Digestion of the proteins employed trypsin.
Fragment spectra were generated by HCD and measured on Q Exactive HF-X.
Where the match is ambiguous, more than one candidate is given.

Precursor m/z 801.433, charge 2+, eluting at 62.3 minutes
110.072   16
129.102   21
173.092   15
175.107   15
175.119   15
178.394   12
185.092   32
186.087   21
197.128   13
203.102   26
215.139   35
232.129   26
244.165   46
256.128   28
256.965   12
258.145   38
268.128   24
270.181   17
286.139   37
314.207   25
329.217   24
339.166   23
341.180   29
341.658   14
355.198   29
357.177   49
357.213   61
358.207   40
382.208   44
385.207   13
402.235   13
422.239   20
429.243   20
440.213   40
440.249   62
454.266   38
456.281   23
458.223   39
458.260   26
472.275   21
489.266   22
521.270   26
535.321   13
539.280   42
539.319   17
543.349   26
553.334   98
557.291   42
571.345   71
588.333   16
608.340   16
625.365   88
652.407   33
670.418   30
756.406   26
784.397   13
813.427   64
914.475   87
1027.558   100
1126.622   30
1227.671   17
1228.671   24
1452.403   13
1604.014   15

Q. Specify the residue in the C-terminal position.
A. K = lysine.

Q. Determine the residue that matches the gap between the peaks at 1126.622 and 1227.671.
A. The two peaks differ by 101.049; this matches threonine (T), residue mass 101.048.

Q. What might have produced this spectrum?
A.
* TTTATVITGMPVANPK: 99%

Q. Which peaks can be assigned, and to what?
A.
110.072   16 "?"
129.102   21 "y(1)-H2O"
173.092   15 "?"
175.107   15 "a(2)"
175.119   15 "?"
178.394   12 "?"
185.092   32 "b(2)-H2O"
186.087   21 "?"
197.128   13 "?"
203.102   26 "b(2)"
215.139   35 "?"
232.129   26 "?"
244.165   46 "y(2)"
256.128   28 "?"
256.965   12 "?"
258.145   38 "?"
268.128   24 "?"
270.181   17 "?"
286.139   37 "b(3)-H2O"
314.207   25 "int. TVI"
329.217   24 "?"
339.166   23 "?"
341.180   29 "y(3)-NH3"
341.658   14 "?"
355.198   29 "?"
357.177   49 "b(4)-H2O"
357.213   61 "?"
358.207   40 "y(3)"
382.208   44 "int. PVAN"
385.207   13 "?"
402.235   13 "?"
422.239   20 "?"
429.243   20 "y(4)"
440.213   40 "?"
440.249   62 "?"
454.266   38 "?"
456.281   23 "?"
458.223   39 "b(5)-H2O"
458.260   26 "?"
472.275   21 "?"
489.266   22 "?"
521.270   26 "?"
535.321   13 "?"
539.280   42 "?"
539.319   17 "?"
543.349   26 "?"
553.334   98 "?"
557.291   42 "b(6)-H2O"
571.345   71 "?"
588.333   16 "?"
608.340   16 "y(6)-NH3"
625.365   88 "y(6)"
652.407   33 "?"
670.418   30 "?"
756.406   26 "y(7)"
784.397   13 "?"
813.427   64 "y(8)"
914.475   87 "y(9)"
1027.558   100 "y(10)"
1126.622   30 "y(11)"
1227.671   17 "y(12)"
1228.671   24 "y(12) M+1"
1452.403   13 "?"
1604.014   15 "?"

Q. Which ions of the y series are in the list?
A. y2, y3, y4, y6, y7, y8, y9, y10, y11 and y12.

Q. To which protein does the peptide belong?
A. Autophagy-related protein 11 (A0A0F7SK89), residues 1084 to 1099.

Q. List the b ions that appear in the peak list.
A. b2.

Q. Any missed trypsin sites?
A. Missed sites: 0.